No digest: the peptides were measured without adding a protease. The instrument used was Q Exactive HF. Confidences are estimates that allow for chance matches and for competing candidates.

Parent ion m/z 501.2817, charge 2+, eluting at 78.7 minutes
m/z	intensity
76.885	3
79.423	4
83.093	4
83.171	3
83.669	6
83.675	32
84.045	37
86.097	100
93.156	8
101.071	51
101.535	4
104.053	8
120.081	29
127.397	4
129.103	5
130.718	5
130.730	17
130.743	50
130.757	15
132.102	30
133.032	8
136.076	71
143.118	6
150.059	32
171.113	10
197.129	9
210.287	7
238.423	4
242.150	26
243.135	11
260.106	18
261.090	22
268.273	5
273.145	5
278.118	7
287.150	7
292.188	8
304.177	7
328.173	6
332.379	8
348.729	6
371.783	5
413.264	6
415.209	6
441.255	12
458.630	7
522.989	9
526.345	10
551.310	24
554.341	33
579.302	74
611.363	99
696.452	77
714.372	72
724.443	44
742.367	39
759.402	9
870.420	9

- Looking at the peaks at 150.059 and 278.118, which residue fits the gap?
  The peaks are 128.059 apart, matching glutamine (Q) with residue mass 128.059.

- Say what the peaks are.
  150.059 is y1, 278.118 is y2, 328.173 is b3, 441.255 is b4, 554.341 is b5, 611.363 is b6, 724.443 is b7, 260.106 is y2-H2O, 261.090 is y2-NH3, 413.264 is a4, 526.345 is a5, 696.452 is a7, 84.045 is immonium Q-NH3, 86.097 is immonium L/I, 101.071 is immonium Q, 104.053 is immonium M

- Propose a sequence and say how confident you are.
    GRNIIGLQM | 0.99

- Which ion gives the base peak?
  The peak at m/z 86.097 is assigned to immonium L/I, which represents the immonium ion of leucine or isoleucine.

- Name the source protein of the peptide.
  Calponin-1 (CNN1, P51911), residues 160 to 168.

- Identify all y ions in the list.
  y1 and y2.

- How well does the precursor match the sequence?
  Calc. m/z 501.2817, error +0.1 ppm.